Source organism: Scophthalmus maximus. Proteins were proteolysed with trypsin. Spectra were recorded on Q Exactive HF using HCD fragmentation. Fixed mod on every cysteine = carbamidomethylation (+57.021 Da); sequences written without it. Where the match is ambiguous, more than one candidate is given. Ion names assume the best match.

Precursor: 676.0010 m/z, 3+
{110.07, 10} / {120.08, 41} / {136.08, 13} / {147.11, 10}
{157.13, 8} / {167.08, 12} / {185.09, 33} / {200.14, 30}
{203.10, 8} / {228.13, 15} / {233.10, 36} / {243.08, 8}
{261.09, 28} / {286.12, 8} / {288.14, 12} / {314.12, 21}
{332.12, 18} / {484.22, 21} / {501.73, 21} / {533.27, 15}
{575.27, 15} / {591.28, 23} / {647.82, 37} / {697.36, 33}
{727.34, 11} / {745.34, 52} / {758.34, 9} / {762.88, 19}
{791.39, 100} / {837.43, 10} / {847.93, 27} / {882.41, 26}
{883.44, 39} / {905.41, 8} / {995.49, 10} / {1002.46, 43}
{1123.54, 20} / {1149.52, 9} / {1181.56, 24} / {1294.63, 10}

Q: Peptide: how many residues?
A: Residues: 18.

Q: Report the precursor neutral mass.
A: Applying (m/z − 1.00728) × 3 yields 2024.981 Da.

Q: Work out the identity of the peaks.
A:
ion	m/z
y14²⁺	791.39
y6	745.34
y16²⁺	883.44
y11²⁺	647.82
a2	233.10
y12²⁺	697.36
b2	261.09
y15²⁺	847.93
y7	882.41
y10	1181.56
y10²⁺	591.28
b3-H2O	314.12
b5-H2O	484.22
y13²⁺	762.88
y4	533.27
internal GMV	288.14
y6-H2O	727.34
y11	1294.63
y8	995.49
y1	147.11
imm(H)	110.07
b2-H2O	243.08

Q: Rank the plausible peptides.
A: EMALGMVIGELHPDDRDK - probable

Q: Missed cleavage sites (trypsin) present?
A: Missed sites: 1, after R16.